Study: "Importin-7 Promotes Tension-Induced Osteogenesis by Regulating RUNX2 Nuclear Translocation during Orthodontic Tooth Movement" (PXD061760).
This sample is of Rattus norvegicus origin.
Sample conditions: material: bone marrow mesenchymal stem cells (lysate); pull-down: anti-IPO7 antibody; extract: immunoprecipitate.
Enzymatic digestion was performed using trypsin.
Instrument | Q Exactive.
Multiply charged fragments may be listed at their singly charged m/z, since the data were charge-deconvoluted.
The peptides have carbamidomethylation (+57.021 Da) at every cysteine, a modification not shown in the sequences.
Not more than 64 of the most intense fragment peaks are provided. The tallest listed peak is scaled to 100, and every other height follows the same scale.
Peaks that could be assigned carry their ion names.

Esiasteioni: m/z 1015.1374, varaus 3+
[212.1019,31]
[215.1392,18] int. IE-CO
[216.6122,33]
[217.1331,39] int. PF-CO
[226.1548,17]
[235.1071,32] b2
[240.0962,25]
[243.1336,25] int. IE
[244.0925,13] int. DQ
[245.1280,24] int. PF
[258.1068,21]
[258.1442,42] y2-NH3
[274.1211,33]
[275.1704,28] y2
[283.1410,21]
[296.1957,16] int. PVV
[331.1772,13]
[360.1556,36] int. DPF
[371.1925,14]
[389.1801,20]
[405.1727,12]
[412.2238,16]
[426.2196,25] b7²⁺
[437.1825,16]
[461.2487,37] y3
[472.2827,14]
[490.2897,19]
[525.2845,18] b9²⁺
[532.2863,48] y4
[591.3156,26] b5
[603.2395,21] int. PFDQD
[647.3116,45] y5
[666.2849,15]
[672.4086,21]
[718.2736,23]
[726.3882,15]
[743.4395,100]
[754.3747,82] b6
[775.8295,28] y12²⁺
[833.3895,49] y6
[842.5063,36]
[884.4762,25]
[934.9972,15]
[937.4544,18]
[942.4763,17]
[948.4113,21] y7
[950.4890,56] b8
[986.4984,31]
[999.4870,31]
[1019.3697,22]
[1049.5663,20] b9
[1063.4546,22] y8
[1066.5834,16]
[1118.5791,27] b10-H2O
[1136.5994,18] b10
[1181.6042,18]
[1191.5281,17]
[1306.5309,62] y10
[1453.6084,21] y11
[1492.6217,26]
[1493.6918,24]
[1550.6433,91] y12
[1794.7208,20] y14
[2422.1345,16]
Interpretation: SFIKDYPVVSIEDPFDQDDWDAWQK
P(correct): 99%
Not ruled out: none
Mods: none
Chemical formula: C141H195N31O45
Precursor error: -0.6 ppm
Matched intensity: 56%
Observed mass: 3042.390 Da
Residues whose order the peaks leave open: S1-F2, I3-D5, E12-D13, D16-Q17, Q24-K25